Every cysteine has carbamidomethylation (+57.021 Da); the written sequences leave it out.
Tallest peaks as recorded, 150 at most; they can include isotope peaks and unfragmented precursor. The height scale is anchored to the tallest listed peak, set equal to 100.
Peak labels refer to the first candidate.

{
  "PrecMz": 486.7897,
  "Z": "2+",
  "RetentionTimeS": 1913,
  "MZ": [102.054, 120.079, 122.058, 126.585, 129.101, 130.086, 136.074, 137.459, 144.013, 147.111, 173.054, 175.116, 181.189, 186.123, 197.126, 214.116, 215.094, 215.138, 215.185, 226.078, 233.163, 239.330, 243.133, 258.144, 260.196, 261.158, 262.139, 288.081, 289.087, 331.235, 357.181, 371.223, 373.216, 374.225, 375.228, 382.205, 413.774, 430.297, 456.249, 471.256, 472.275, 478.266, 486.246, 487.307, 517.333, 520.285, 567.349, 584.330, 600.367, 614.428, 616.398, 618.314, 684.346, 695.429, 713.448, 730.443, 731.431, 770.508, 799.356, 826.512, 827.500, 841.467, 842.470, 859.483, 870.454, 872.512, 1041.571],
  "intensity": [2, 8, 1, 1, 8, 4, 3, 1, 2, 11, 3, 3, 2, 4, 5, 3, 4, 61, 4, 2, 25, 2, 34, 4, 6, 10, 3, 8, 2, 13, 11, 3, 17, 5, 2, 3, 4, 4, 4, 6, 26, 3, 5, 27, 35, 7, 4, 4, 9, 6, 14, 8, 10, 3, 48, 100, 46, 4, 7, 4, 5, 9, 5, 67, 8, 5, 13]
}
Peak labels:
y1	147.11
y2	260.20
y3	331.24
y4	430.30
y5	517.33
y6	616.40
y7	730.44
y8	859.48
b2	243.13
b3	357.18
b4	456.25
y1-H2O	129.10
y1-NH3	130.09
y8-H2O	841.47
a2	215.14
precursor-NH3 2+	478.27
int(NV-CO)	186.12
int(NV)	214.12
int(SVA)	258.14
E immonium	102.05
y8-H2O 13C	842.47
First choice: LENVSVALK
Conf.: secure, 99%
Other possibilities: nothing close
Elemental formula: C43H77N11O14; Theoretical neutral mass: 971.5651 Da; Precursor mass error: -0.3 ppm; Intensity explained: 52%; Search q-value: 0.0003; Protein match: Filamin-A (cher, Q9VEN1); Order taken from the database: none

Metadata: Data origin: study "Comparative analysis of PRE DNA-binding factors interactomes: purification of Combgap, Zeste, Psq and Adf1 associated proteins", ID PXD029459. The sample analysed here came from Drosophila melanogaster. S2 nuclear extract immunoprecipitated with antibody-coupled protein A Sepharose, SDS elution, TCA precipitation, SDC reduction/alkylation, trypsin digestion, SDB-RPS StageTip cleanup; nanoLC C18 reverse phase, Orbitrap Fusion Lumos, DDA with HCD. Recorded for this sample: strain: S2 cells; material: nuclear extract; extract: immunoprecipitation eluate. The enzyme used for digestion was trypsin. Acquisition was done on Orbitrap Fusion Lumos.